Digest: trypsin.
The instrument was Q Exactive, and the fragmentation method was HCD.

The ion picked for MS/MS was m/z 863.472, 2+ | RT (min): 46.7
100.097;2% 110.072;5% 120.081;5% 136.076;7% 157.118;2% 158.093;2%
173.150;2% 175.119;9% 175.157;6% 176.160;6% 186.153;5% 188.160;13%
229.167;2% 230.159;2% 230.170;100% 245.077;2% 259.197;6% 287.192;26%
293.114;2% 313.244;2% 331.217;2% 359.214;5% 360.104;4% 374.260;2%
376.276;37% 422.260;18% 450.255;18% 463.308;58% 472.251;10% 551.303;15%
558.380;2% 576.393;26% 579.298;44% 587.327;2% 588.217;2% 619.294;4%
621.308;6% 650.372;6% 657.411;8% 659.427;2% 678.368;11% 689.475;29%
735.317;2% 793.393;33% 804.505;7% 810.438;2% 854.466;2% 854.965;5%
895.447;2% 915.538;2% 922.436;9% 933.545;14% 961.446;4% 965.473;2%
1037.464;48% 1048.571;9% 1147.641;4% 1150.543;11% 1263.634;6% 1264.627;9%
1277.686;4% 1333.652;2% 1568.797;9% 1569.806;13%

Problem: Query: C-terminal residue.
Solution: Lysine, symbol K.

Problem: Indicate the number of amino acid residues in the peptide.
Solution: 11 residues long.

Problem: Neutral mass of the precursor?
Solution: From (m/z − 1.00728) × 2 we get 1724.929 Da.

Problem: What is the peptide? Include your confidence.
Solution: [+229.1629]-GYEVDEDIISK[+229.1629] [very strong, 99%]

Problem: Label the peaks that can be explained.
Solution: whole tag = 230.170, y2 = 463.308, b7 = 1037.464, b3 = 579.298, y1 = 376.276, b5 = 793.393, y4 = 689.475, y3 = 576.393, b1 = 287.192, b2 = 450.255, a2 = 422.260, a3 = 551.303, y6 = 933.545, b4 = 678.368, b8 = 1150.543, b6 = 922.436, b9 13C = 1264.627, y7 = 1048.571, imm(Y) = 136.076, y5 = 804.505, a1 = 259.197, b9 = 1263.634, a4 = 650.372, parent-NH3^2 = 854.965, y8 = 1147.641, DED internal = 360.104, DE internal = 245.077, parent-H2O^2 = 854.466, YE internal = 293.114, y6-H2O = 915.538, y3-H2O = 558.380

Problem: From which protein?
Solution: Torsin-1A (Tor1a, Q9ER39), residues 290 to 300.

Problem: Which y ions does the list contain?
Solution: y1, y2, y3, y4, y5, y6, y7 and y8.

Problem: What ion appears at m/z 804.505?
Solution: The identity of the m/z 804.505 peak is y5: the last 5 residues (DIISK), charge 1+.